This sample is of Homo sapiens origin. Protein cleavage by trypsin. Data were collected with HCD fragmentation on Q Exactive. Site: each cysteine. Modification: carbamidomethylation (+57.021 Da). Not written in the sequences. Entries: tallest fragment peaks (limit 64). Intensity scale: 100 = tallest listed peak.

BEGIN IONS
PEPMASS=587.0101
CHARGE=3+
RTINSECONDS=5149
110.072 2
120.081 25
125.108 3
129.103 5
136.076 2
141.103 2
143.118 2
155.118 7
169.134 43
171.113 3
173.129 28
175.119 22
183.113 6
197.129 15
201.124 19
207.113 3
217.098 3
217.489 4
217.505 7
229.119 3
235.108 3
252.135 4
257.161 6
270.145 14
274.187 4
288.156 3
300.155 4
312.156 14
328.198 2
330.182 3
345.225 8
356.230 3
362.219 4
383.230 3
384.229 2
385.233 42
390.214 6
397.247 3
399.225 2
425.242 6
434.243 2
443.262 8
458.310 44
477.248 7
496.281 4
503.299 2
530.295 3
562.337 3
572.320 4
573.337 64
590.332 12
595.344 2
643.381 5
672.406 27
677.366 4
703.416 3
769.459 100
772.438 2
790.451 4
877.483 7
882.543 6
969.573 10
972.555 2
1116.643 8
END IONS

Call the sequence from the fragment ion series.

The precursor m/z of 587.0101 at charge 3+ translates to a neutral mass of 1758.008 Da.

y fragments, read from the C-terminus, starting with one water and one proton (19.018):
y1 175.119: +156.101 = R
y2 274.187: +99.068 = V
y3 345.225: +71.038 = A
y4 458.310: +113.085 = L/I
y5 573.337: +115.027 = D
y6 672.406: +99.069 = V
y7 769.459: +97.053 = P
y8 882.543: +113.084 = L/I
y9 969.573: +87.030 = S
y10 1116.643: +147.070 = F
Remainder from the last y ion to MH+: 642.37 = an open gap

b fragments, read from the N-terminus, starting with one proton (1.007):
b2 201.124: +200.117 = possibly L/I + S, or T + V (order not shown)
b3 288.156: +87.032 = S
b 643.381: +355.225 = an open gap
b 790.451: +147.070 = F
b 877.483: +87.032 = S

From these steps alone: <gap 200.117>S<gap 355.225>FSLPVDLAVR. L = Leu or Ile.

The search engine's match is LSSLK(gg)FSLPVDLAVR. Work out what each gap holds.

200.117 Da is LS, whose residues add up to 200.116.
355.225 Da is LK(gg), whose residues add up to 355.222.
Its calculated mass is 1758.004 Da, and the precursor gives 1758.008.

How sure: 99%
Fragment ions:
175.119  y1
274.187  y2
345.225  y3
458.310  y4
573.337  y5
672.406  y6
769.459  y7
385.233  y7++
882.543  y8
969.573  y9
1116.643  y10
201.124  b2
288.156  b3
643.381  b5
790.451  b6
877.483  b7
257.161  y2-NH3
328.198  y3-NH3
183.113  b2-H2O
270.145  b3-H2O
383.230  b4-H2O
772.438  b6-H2O
972.555  b8-H2O
173.129  a2
143.118  int(AV-CO)
169.134  int(PV-CO)
171.113  int(AV)
197.129  int(PV)
207.113  int(FS-CO)
217.098  int(FS-H2O)
229.119  int(DL)
235.108  int(FS)
300.155  int(DLA)
312.156  int(PVD)
356.230  int(LK(gg))
362.219  int(K(gg)F-CO)
390.214  int(K(gg)F)
397.247  int(SLPV)
399.225  int(VDLA)
425.242  int(LPVD)
443.262  int(SLK(gg))
477.248  int(K(gg)FS)
496.281  int(PVDLA)
503.299  int(LK(gg)F)
530.295  int(SSLK(gg))
590.332  int(SLK(gg)F)
595.344  int(PVDLAV)
120.081  immonium F